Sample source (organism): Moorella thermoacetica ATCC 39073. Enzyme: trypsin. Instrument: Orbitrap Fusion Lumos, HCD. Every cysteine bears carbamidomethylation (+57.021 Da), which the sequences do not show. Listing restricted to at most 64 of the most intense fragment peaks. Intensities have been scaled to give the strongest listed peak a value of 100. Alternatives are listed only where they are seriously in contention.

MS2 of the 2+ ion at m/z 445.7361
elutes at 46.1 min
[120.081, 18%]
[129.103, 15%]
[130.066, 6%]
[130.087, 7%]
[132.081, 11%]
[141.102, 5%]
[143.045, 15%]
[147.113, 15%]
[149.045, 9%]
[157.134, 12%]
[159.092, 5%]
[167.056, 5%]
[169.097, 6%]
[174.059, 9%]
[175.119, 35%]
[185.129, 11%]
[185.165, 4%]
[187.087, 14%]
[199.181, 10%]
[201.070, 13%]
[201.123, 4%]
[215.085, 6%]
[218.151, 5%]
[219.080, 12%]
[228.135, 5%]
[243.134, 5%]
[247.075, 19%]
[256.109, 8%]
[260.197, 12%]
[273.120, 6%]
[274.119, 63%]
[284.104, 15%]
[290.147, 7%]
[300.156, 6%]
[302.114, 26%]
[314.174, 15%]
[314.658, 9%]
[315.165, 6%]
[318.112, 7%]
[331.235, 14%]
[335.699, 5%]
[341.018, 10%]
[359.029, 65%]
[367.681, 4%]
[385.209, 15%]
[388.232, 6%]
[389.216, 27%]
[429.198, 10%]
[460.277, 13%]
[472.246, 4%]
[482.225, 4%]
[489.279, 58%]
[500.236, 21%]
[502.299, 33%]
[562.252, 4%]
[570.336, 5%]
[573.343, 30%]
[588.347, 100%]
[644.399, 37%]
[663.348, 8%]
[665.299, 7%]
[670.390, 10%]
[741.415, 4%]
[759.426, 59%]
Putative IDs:
* MDALEAIK | confident
PTMs: none
Formula: C38H67N9O13S
Calculated mass: 889.4579 Da
Error: -0.3 ppm
Cleavages seen: 7 of 7
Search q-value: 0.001
Stretches of unproven order: none
Ions assigned: 147.113 y1, 260.197 y2, 331.235 y3, 460.277 y4, 644.399 y6, 759.426 y7, 247.075 b2, 318.112 b3, 129.103 y1-H2O, 130.087 y1-NH3, 741.415 y7-H2O, 219.080 a2
Apparently also in the isolation window: MKEEFPAIVDR, charge 3, m/z 445.56; its peaks: 175.119 y1, 290.147 y2, 389.216 y3, 502.299 y4, 665.299 b5, 670.390 y6